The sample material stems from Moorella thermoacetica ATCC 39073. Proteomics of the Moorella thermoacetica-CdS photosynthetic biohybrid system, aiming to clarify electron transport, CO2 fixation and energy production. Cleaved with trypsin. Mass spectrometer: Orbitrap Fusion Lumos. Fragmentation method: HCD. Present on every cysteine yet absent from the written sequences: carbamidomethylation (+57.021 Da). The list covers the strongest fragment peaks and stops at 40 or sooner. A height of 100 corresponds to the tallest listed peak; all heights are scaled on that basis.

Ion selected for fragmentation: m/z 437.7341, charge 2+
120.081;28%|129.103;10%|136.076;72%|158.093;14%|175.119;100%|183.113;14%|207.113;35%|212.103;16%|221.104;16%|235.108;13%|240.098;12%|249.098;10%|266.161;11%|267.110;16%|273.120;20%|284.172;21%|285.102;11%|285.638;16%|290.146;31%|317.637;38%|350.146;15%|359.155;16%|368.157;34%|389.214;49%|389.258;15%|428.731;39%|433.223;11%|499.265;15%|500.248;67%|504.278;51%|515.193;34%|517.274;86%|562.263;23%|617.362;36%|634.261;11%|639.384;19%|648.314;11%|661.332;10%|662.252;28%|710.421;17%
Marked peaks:
m/z 158.093: y1-NH3
m/z 175.119: y1
m/z 240.098: b2-H2O
m/z 389.258: y3
m/z 428.731: parent-H2O 2+
m/z 504.278: y4
m/z 617.362: y5
Peptide candidates:
1) QEIDTIR, moderate
2) QEIDTLR, very weak
I/L variants: identical fragment masses.
Probably co-isolated: TEHM[+15.9949]FMQVDR, 3+, precursor 437.19. Ions: y2 290.146, b3 368.157, y3 389.214, b4 515.193, y4 517.274, y5 648.314